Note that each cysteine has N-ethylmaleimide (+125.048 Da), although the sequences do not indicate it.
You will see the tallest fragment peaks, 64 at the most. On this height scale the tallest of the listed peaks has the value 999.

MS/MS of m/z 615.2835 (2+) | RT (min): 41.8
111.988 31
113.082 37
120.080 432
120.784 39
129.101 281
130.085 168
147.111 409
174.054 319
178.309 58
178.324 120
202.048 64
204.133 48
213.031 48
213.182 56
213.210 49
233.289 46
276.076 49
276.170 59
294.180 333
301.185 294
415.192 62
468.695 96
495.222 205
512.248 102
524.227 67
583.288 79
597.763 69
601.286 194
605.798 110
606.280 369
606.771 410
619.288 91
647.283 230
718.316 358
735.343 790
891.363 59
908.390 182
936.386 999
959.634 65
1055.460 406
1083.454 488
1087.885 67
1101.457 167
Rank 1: REETMAW[Dioxidation]FK
Certainty: 0.90
PTMs: dioxidation on W7
Matched intensity: 67%
Observed mass: 1228.552 Da
Residues whose order the peaks leave open: R1-E3, T4-M5
Ions assigned: 147.111 (y1), 294.180 (y2), 512.248 (y3), 583.288 (y4), 415.192 (b3), 647.283 (b5), 718.316 (b6), 936.386 (b7), 468.695 (b7 2+), 1083.454 (b8), 129.101 (y1-H2O), 130.085 (y1-NH3), 276.170 (y2-H2O), 495.222 (y3-NH3), 619.288 (a5), 908.390 (a7), 1055.460 (a8), 606.280 (precursor-H2O 2+), 606.771 (precursor-NH3 2+), 120.080 (imm. F)

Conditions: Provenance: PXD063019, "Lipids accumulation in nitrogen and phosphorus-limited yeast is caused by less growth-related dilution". The study covers Yarrowia lipolytica and Rhodotorula toruloides. Conditions of this sample: strain: IFO0880; material: cells; method: label-free data-dependent acquisition, Orbitrap Fusion Lumos. Protease used: trypsin. Fragmentation = HCD.